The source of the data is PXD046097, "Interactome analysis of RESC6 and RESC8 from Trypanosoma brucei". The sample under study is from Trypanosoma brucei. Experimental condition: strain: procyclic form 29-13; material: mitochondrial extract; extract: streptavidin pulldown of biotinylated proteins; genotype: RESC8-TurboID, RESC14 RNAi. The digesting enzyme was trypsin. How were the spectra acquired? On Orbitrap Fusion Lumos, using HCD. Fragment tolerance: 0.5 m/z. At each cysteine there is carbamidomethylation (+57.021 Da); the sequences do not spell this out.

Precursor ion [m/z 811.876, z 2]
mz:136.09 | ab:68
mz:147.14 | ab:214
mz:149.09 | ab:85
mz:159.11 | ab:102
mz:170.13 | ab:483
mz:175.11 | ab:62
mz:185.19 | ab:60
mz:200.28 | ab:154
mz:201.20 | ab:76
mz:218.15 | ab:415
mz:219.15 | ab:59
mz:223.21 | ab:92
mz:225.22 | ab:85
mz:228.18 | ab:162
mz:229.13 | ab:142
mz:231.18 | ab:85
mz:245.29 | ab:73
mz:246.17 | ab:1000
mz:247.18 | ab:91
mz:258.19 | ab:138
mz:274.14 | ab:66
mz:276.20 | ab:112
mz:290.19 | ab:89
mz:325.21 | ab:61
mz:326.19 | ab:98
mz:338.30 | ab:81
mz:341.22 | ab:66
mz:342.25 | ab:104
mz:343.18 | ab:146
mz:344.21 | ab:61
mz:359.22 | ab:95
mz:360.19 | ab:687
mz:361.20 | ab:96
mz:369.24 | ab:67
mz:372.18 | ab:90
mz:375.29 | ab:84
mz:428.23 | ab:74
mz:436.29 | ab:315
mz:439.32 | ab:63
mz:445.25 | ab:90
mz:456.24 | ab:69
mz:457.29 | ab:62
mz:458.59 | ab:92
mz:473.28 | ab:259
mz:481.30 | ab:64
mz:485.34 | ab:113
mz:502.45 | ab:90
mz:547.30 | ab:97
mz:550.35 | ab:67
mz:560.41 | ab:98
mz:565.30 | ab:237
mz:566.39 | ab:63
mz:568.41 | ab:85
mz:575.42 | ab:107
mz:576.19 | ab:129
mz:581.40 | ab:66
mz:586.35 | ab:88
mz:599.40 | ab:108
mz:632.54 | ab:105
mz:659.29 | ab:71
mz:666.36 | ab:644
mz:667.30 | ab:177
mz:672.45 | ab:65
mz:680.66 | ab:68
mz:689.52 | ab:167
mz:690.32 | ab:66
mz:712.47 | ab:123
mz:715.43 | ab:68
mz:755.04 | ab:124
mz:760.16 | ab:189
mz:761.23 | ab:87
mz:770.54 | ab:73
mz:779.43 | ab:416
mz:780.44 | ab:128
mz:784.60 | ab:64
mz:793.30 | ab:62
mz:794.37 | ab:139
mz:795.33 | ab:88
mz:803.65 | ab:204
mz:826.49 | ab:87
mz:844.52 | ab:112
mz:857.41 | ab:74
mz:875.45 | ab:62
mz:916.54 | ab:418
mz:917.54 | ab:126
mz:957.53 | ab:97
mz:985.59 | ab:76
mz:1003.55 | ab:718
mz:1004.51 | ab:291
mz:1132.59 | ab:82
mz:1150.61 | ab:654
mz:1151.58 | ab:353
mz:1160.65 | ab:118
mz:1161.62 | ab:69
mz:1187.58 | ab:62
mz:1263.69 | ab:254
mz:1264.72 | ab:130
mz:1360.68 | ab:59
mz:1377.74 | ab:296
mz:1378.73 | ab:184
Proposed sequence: NMNLFSHITECEK
Certainty: 0.99
Formula: C68H107N19O23S2; Calculated mass: 1621.7229 Da; Intensity explained: 65%; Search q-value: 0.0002; Protein match: Glycerol kinase, glycosomal (GK, Q9NJP9); Location: 330-342; Measured neutral mass: 1621.737 Da
Ion assignments:
y_1 147.14
a_2 218.15
b_2-H2O 228.18
b_2 246.17
y_2-H2O 258.19
y_2 276.20
b_3-H2O 342.25
b_3-NH3 343.18
b_3 360.19
b_3 13C 361.20
y_3 436.29
a_4 445.25
b_4-NH3 456.24
b_4 473.28
y_8^2 502.45
y_4-H2O 547.30
y_4 565.30
y_4 13C 566.39
y_10^2 632.54
y_5 666.36
y_5 13C 667.30
y_11^2 or b_6-H2O 689.52
y_12^2 755.04
y_6 779.43
y_6 13C 780.44
b_7-H2O 826.49
b_7 844.52
y_7 916.54
y_7 13C 917.54
b_8 957.53
y_8-H2O 985.59
y_8 1003.55
y_8 13C 1004.51
y_9-H2O 1132.59
y_9 1150.61
y_9 13C 1151.58
b_10 1187.58
y_10 1263.69
y_10 13C 1264.72
y_11-NH3 1360.68
y_11 1377.74
y_11 13C 1378.73